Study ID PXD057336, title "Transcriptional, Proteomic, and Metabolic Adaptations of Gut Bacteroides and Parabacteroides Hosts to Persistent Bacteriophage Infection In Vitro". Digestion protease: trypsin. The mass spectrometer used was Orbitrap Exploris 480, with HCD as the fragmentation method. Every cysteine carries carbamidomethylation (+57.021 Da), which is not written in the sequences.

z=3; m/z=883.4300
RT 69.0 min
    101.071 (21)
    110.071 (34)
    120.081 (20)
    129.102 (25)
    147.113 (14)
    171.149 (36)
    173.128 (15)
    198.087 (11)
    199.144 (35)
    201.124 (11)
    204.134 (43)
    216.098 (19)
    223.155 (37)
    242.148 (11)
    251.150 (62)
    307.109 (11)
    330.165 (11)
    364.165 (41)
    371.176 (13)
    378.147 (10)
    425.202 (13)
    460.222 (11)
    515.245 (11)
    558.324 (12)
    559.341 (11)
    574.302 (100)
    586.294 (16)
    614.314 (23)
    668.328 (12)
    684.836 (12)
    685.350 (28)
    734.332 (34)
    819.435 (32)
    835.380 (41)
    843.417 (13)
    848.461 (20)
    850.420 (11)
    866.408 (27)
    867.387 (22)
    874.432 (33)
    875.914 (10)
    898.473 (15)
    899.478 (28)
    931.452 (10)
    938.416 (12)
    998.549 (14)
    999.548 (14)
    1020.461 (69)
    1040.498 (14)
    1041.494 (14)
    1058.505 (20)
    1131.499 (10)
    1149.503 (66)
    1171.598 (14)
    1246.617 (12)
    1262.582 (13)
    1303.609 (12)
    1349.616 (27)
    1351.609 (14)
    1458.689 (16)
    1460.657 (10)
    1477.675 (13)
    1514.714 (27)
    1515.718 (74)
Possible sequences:
- VVETNAAGTSQIQSIEGQTCPLCGK, 0.99
Share of listed intensity explained: 56%; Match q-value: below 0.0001; Measured neutral mass: 2647.268 Da; Order not fixed by the main ion series: E3-A6, G8-T9, S10-Q11, G17-Q18, P21-L22
Fragment ions: immonium Q 101.071, y1-H2O 129.102, y1 147.113, a2 171.149, int. SI-CO 173.128, int. TN-H2O 198.087, b2 199.144, int. SI 201.124, y2 204.134, int. TN 216.098, int. QI 242.148, int. VET 330.165, y3 364.165, int. CPL 371.176, y4-NH3 460.222, y5 574.302, b6 614.314, b7-NH3 668.328, b7 685.350, y6 734.332, y7 835.380, b9 843.417, y9 1020.461, b11-H2O 1040.498, b11-NH3 1041.494, b11 1058.505, y10-H2O 1131.499, y10 1149.503, b12 1171.598, y11 1262.582, y12 1349.616, y13-NH3 1460.657, y13 1477.675